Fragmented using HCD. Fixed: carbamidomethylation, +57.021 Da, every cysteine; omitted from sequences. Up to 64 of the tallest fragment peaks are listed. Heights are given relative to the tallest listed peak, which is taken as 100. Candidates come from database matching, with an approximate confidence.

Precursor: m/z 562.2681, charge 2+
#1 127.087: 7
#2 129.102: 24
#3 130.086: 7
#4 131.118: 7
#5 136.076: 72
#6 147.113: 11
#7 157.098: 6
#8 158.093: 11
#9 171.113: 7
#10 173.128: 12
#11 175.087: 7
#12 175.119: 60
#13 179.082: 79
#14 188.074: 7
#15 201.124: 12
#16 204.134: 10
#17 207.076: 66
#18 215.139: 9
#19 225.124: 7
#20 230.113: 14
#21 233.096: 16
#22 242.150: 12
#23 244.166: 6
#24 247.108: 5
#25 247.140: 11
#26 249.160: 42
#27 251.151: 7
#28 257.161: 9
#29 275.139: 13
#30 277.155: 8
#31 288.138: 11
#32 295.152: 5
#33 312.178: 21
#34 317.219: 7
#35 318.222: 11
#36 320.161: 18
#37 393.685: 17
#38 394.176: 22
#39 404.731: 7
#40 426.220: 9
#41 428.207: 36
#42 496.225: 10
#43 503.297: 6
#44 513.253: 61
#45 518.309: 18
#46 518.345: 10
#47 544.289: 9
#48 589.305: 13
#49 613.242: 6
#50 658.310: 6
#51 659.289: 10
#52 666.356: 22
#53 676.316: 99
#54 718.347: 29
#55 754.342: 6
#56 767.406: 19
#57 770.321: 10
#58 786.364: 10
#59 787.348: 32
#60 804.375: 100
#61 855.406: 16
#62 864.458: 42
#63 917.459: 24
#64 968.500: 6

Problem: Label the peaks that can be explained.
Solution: 175.119: y(1); 312.178: y(2); 426.220: y(3); 513.253: y(4); 676.316: y(5); 804.375: y(6); 917.459: y(7); 207.076: b(1); 320.161: b(2); 158.093: y(1)-NH3; 295.152: y(2)-NH3; 496.225: y(4)-NH3; 658.310: y(5)-H2O; 659.289: y(5)-NH3; 786.364: y(6)-H2O; 787.348: y(6)-NH3; 393.685: y(6)-H2O++; 394.176: y(6)-NH3++; 179.082: a(1); 242.150: IQ internal; 136.076: imm(Y)

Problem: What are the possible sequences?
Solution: [Carbamyl]-YIQYSNHR 99%